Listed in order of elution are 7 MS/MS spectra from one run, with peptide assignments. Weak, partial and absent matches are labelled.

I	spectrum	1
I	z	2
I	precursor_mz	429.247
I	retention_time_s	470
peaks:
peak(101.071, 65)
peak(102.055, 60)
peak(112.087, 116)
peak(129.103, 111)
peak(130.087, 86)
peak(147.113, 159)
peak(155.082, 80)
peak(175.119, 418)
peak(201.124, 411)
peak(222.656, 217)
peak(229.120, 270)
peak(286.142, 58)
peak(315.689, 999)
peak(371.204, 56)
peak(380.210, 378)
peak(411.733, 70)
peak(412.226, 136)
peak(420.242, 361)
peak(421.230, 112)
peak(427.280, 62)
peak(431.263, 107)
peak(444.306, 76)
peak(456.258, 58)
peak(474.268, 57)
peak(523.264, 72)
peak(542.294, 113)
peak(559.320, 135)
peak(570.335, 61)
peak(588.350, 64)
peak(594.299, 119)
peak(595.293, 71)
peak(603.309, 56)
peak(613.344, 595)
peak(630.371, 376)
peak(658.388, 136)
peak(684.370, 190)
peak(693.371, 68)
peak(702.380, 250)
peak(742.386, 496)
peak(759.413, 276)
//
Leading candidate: QAVQNAVK [probable, 90%]
Mods: none
Fragment ions: {"precursor-18(2+)": 420.242, "y1": 147.113, "y6": 658.388, "y5": 559.320, "b6-18": 594.299, "y5-17": 542.294, "y1-18": 129.103, "y4": 431.263, "y1-17": 130.087, "b5-18": 523.264, "b6-17": 595.293, "b7-18": 693.371, "a1": 101.071}

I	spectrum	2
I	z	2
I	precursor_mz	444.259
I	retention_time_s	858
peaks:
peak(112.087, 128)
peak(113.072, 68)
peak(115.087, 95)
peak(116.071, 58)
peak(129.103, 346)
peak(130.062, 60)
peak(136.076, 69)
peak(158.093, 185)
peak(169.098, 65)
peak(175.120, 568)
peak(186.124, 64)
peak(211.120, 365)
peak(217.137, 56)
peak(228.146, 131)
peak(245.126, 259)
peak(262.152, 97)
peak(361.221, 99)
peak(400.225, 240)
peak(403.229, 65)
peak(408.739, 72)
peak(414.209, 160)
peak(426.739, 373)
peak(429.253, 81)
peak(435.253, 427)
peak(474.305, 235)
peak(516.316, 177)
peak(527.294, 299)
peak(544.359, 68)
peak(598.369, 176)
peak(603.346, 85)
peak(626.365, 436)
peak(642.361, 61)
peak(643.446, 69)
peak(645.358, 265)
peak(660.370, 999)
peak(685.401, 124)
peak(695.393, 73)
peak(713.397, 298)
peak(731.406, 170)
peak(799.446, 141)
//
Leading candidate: RAAVSIDR [likely, 70%]
Fragment ions: {"y6": 660.370, "y1": 175.120, "precursor-18(2+)": 435.253, "b2-17": 211.120, "b7": 713.397, "y1-17": 158.093, "b6": 598.369, "y7": 731.406, "b2": 228.146, "R-17 immonium": 112.087, "a7": 685.401, "b7-18": 695.393, "y3": 403.229, "y6-18": 642.361}

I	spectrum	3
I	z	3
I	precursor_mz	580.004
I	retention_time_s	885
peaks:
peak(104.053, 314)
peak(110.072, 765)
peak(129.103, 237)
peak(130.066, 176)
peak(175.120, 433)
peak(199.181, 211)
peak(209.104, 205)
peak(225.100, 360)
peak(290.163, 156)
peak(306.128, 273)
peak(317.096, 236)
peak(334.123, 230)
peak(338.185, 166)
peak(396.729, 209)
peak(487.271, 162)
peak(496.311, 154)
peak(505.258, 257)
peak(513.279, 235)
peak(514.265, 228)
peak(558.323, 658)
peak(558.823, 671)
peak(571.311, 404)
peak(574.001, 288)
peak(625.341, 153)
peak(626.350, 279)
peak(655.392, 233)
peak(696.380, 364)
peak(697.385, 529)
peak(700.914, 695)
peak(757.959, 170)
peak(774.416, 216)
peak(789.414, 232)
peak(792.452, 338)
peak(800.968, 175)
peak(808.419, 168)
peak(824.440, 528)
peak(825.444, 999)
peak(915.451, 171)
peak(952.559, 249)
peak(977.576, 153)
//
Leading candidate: unidentified

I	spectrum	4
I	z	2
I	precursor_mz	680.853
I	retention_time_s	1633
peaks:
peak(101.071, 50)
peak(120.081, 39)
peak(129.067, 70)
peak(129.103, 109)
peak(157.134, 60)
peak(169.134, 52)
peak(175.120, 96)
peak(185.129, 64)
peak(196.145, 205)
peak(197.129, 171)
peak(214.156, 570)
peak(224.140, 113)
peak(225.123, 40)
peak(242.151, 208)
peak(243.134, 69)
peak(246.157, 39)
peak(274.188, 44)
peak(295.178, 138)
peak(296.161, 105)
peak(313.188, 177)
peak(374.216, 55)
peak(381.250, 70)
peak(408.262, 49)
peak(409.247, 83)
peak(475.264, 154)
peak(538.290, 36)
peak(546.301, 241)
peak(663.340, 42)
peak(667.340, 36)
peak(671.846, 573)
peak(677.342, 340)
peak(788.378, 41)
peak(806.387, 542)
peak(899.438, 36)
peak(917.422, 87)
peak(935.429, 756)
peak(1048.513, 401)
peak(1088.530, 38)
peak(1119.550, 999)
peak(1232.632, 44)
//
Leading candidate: QIALEEMATQAR [confident, 99%]
Mods: none
Fragment ions: {"y10": 1119.550, "y8": 935.429, "precursor-18(2+)": 671.846, "a2": 214.156, "y7": 806.387, "y9": 1048.513, "y6": 677.342, "y5": 546.301, "b2": 242.151, "b3": 313.188, "y4": 475.264, "b3-18": 295.178, "b2-18": 224.140, "b3-17": 296.161, "y1": 175.120, "y8-18": 917.422, "b4-17": 409.247, "internal LE": 243.134, "internal IA": 185.129, "internal IA-28": 157.134, "y3": 374.216, "a1": 101.071, "b4-18": 408.262, "y11": 1232.632, "y7-18": 788.378, "b2-17": 225.123, "y2": 246.157, "b5-17": 538.290}

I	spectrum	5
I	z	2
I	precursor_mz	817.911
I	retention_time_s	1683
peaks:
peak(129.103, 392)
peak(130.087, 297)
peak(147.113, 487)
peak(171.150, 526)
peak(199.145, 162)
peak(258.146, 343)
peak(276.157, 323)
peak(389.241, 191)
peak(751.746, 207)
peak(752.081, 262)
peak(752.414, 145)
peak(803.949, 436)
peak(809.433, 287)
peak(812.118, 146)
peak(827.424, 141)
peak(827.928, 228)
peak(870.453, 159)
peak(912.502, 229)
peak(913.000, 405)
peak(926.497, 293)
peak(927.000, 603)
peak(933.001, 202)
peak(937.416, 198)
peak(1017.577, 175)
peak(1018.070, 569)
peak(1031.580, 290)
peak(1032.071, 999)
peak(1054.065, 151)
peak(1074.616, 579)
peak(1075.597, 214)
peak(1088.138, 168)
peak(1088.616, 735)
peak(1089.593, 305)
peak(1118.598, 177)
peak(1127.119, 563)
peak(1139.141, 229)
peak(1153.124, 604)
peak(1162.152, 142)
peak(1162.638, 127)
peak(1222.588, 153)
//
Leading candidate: not identified

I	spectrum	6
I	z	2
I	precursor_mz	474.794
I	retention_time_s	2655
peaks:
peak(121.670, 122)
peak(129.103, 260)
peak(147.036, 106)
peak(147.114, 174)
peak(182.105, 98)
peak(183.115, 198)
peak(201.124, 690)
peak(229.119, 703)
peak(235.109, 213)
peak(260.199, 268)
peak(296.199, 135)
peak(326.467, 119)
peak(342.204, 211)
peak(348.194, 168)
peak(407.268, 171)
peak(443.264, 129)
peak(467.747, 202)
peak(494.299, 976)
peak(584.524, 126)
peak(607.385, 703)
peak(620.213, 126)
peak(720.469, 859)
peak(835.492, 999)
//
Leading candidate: VEITVFIK [possible, 60%] or VIETVFIK [unlikely, 10%]
Fragment ions (top candidate): {"y6": 720.469, "b2": 229.119, "y5": 607.385, "a2": 201.124, "y2": 260.199, "y1-18": 129.103, "b3": 342.204, "y1": 147.114, "y3": 407.268, "internal TVF": 348.194}

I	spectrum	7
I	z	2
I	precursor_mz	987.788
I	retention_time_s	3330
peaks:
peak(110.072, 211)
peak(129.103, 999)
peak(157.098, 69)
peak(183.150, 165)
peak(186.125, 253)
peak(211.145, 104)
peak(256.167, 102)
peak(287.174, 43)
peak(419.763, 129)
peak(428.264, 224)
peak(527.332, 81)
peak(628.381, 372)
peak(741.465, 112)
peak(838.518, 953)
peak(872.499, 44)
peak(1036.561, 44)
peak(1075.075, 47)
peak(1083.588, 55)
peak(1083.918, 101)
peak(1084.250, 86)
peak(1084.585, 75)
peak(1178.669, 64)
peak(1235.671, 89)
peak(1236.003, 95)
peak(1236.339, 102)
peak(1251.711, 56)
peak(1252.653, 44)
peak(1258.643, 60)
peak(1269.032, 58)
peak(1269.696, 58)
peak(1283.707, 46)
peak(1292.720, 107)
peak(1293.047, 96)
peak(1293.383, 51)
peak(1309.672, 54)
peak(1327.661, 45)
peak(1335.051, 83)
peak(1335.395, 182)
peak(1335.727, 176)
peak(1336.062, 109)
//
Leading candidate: no peptide assigned

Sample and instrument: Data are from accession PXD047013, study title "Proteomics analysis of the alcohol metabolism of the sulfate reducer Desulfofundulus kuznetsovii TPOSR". In terms of species, the sample is from Desulfofundulus sp. TPOSR. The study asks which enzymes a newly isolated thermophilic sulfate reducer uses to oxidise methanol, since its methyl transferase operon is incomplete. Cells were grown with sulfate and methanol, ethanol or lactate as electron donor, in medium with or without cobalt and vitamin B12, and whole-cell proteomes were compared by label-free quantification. Recorded for this sample: strain: TPOSR (DSM 110707); genome: GCF_011393055.1; material: cells; treatment: lactate (20 mM) as electron donor; time: mid-exponential phase. The proteins underwent trypsin digestion. Measured on Orbitrap Exploris 480 (HCD).